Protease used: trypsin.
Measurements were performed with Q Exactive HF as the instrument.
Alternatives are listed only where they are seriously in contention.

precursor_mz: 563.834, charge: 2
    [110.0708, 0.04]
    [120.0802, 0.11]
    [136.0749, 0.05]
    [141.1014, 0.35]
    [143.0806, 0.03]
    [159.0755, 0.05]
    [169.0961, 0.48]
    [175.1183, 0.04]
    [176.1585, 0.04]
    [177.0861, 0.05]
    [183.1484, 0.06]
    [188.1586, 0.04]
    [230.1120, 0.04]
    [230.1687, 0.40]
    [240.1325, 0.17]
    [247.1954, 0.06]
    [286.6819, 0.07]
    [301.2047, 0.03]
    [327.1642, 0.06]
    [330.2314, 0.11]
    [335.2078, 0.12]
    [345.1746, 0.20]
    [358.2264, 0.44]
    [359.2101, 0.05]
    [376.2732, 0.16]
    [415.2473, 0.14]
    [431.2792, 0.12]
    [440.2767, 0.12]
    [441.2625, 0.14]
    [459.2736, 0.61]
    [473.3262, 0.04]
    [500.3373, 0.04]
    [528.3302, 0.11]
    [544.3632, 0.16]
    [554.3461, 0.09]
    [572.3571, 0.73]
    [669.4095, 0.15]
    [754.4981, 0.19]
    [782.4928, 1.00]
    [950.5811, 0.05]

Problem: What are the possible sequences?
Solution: (tmt)-QTLPLPAAS
Certainty: very strong

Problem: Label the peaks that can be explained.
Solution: y2 = 177.09 | y4 = 345.17 | b1 = 358.23 | b2 = 459.27 | b3 = 572.36 | b4 = 669.41 | b5 = 782.49 | b7 = 950.58 | y2-H2O = 159.08 | y3-H2O = 230.11 | y4-H2O = 327.16 | b2-H2O = 441.26 | b3-H2O = 554.35 | a1 = 330.23 | a2 = 431.28 | a3 = 544.36 | a5 = 754.50 | int PA-CO = 141.10 | int AA = 143.08 | int PA = 169.10 | int PAA = 240.13 | intact tag = 230.17